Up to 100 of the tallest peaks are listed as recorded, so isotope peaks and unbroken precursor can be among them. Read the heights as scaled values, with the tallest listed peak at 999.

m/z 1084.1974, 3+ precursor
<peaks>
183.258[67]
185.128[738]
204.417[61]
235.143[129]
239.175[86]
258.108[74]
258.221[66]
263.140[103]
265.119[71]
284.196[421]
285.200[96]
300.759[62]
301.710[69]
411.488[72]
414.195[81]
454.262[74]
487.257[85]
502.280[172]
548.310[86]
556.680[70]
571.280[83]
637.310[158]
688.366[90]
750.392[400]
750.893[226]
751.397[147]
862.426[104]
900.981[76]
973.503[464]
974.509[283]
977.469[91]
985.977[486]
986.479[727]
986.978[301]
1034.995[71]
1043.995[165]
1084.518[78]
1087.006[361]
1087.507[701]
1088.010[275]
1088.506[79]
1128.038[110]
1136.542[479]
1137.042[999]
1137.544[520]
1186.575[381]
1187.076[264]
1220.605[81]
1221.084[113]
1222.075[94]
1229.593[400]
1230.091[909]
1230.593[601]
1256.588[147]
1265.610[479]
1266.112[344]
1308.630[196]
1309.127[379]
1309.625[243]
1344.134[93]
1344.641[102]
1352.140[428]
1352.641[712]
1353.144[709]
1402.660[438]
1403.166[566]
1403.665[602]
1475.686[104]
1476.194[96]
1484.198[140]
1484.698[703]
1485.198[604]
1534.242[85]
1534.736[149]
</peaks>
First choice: ALVYTSSASVVSDNQNDLINADERWPVMR
Match probability: 0.99
Mods: none
Elemental formula: C139H220N40O48S
Calculated mass: 3249.5724 Da
Error: -0.6 ppm
Bond coverage: 14 of 28
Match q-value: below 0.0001
From protein: Sterol-4-alpha-carboxylate 3-dehydrogenase ERG26, decarboxylating (CTHT_0009530, G0S0C5)
Protein's organism: Chaetomium thermophilum
Neutral mass: 3249.570 Da
Order not fixed by the main ion series: A1-L2, S7-A8, S9-V10, S12-D13, N14-D17, N20-D22, E23-R24, P26-R29
Peaks accounted for:
| m/z | ion |
|---|---|
| 1137.042 | y19^2 M+1 |
| 1230.091 | y21^2 M+1 |
| 185.128 | b2 |
| 986.479 | y16^2 M+1 |
| 1352.641 | y24^2 M+1 |
| 1353.144 | y24^2 M+2 |
| 1087.507 | y18^2 M+1 |
| 1403.665 | y25^2 M+2 |
| 1230.593 | y21^2 M+2 |
| 1403.166 | y25^2 M+1 |
| 1137.544 | y19^2 M+2 |
| 985.977 | y16^2 |
| 1136.542 | y19^2 |
| 973.503 | y7 |
| 1402.660 | y25^2 |
| 1352.140 | y24^2 |
| 284.196 | b3 |
| 750.392 | y12^2 |
| 1229.593 | y21^2 |
| 1309.127 | y23^2 M+1 |
| 1087.006 | y18^2 |
| 986.978 | y16^2 M+2 |
| 974.509 | y7 M+1 |
| 1088.010 | y18^2 M+2 |
| 1309.625 | y23^2 M+2 |
| 750.893 | y12^2 M+1 |
| 1308.630 | y23^2 |
| 502.280 | y4 |
| 637.310 | y10^2 |
| 1256.588 | y10-NH3 |
| 751.397 | y12^2 M+2 |
| 1484.198 | y26^2 |
| 235.143 | int VY-CO |
| 1221.084 | y21-NH3^2 |
| 1128.038 | y19-NH3^2 |
| 1475.686 | y26-NH3^2 |
| 862.426 | b9-H2O |
| 263.140 | int VY |
| 285.200 | b3 M+1 |
| 1476.194 | y26-NH3^2 M+1 |
| 977.469 | y16-NH3^2 |
| 688.366 | y5 |
| 548.310 | b5 |
| 487.257 | y7^2 |
| 571.280 | y9-H2O^2 |
| 414.195 | int INAD |
| 1088.506 | y18^2 M+3 |
| 265.119 | int YT |

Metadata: The sample is from Thermochaetoides thermophila. Sample conditions: material: purified mitochondrial complex I. Peptides were generated by digestion with trypsin. These are HCD spectra acquired on Orbitrap Fusion Lumos.